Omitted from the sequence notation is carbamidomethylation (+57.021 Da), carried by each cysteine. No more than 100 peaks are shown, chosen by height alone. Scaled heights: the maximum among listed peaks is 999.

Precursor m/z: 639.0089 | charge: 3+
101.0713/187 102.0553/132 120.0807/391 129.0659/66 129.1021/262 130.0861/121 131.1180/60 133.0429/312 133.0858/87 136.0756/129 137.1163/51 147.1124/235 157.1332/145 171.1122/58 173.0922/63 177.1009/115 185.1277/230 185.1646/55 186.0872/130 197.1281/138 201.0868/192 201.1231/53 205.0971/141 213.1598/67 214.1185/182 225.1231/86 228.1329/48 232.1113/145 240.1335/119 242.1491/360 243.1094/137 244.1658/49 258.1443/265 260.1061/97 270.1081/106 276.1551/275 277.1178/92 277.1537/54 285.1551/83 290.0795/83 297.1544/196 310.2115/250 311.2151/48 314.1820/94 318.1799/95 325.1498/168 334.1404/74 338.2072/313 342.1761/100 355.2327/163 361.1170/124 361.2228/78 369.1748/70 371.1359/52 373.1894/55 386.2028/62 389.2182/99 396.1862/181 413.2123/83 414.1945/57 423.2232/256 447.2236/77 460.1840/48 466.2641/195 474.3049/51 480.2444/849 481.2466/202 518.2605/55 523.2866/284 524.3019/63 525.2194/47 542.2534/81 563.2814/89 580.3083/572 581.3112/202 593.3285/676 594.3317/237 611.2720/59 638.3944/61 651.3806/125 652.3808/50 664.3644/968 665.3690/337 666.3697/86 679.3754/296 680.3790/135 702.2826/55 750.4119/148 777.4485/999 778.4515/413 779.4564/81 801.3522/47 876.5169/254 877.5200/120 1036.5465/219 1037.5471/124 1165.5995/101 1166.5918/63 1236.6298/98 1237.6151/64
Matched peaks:
y7	777.4485
y6	664.3644
y4	480.2444
y5	593.3285
b6	580.3083
y7 iso1	778.4515
F immonium	120.0807
internal IQ	242.1491
y6 iso1	665.3690
b3	338.2072
C(cam) immonium	133.0429
b7	679.3754
b5	523.2866
y2	276.1551
y2-H2O	258.1443
y1-H2O	129.1021
y3	423.2232
y8	876.5169
a3	310.2115
y5 iso1	594.3317
y1	147.1124
internal LA	185.1277
y9	1036.5465
b6 iso1	581.3112
y4 iso1	481.2466
b4	466.2641
internal AE	201.0868
Q immonium	101.0713
internal GGV	214.1185
internal LIQ	355.2327
b8	750.4119
internal LA-CO	157.1332
y4-NH3++	232.1113
internal GF	205.0971
a2	197.1281
internal QGG	243.1094
b7 iso1	680.3790
E immonium	102.0553
internal QG	186.0872
a7	651.3806
internal AEC	361.1170
y9 iso1	1037.5471
y1-NH3	130.0861
y8 iso1	877.5200
internal GF-CO	177.1009
y10	1165.5995
internal QGGV	342.1761
internal ALGF	389.2182
y11	1236.6298
internal CV	260.1061
internal LGF	318.1799
internal FE	277.1178
b6-NH3	563.2814
b2	225.1231
y6 iso2	666.3697
internal GGVA	285.1551
internal EC	290.0795
y7 iso2	779.4564
internal LGFE	447.2236
internal GFE	334.1404
internal VL	213.1598
internal AE-CO	173.0922
internal VA	171.1122
internal VL-CO	185.1646
internal CVL	373.1894
a7 iso1	652.3808
internal VAEC	460.1840
a3 iso1	311.2151
internal GVA	228.1329
ID: (pyro)-QLIQGGVAECVLALGFEK (near certain)
Modified residues: cyclisation to pyroglutamate on the N-terminus | Elemental formula: C86H139N21O26S | Monoisotopic mass: 1913.9921 Da | Organism: Homo sapiens | Measured neutral mass: 1914.005 Da | Stretches of unproven order: Q1-L2

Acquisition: The sample is from Homo sapiens. Sample details: material: breast tumour tissue (FFPE) spiked with super-SILAC mix. Peptides were generated by digestion with trypsin. The fragmentation method was HCD.